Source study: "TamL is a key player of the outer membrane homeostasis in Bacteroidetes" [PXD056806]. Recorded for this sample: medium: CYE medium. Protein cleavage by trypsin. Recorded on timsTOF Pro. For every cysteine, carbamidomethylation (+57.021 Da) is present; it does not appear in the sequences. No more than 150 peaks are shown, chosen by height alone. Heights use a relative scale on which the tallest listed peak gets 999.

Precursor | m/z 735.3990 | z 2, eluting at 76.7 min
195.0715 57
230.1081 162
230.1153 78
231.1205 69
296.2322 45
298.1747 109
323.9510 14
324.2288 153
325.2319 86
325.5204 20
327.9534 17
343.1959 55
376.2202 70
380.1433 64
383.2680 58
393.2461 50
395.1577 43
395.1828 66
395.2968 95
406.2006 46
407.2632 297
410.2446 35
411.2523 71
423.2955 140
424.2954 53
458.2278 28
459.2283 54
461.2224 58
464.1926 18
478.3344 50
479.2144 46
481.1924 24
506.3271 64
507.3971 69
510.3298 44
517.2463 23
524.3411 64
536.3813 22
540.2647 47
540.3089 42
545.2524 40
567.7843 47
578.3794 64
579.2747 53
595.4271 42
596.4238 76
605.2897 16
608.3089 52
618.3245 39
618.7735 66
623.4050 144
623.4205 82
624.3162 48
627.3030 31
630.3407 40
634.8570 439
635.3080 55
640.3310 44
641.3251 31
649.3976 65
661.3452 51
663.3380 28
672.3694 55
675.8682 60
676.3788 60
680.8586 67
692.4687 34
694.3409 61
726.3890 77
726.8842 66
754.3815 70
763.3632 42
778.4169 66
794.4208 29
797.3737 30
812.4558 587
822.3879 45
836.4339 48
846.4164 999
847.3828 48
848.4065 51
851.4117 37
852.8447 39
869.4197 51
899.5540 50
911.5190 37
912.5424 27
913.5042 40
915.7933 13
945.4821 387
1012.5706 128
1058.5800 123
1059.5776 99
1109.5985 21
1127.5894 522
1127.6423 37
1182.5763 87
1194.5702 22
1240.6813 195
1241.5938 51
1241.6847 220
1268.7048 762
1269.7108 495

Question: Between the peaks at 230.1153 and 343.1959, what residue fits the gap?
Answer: The residue matching the gap of 113.0806 is leucine or isoleucine (L/I), residue mass 113.0841.

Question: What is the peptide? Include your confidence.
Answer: TQLDTVYIEFLK (secure)

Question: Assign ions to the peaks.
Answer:
230.1153	b2
343.1959	b3
376.2202	internal VYI
407.2632	y3
458.2278	b4
479.2144	internal DTVY
640.3310	b6-H2O
641.3251	b6-NH3
649.3976	y5
675.8682	y11-H2O²⁺
726.3890	precursor-H2O²⁺
726.8842	precursor-H2O²⁺ 13C
812.4558	y6
911.5190	y7
1012.5706	y8
1109.5985	y9-H2O
1127.5894	y9
1240.6813	y10
1241.6847	y10 13C
Further peaks fit a co-eluting peptide: SLPLLVPMSEVAGR, 2+, precursor 734.91. Ions: b3 298.1747, b5 524.3411, y6 618.3245, y8 846.4164, y9 945.4821, y12 1268.7048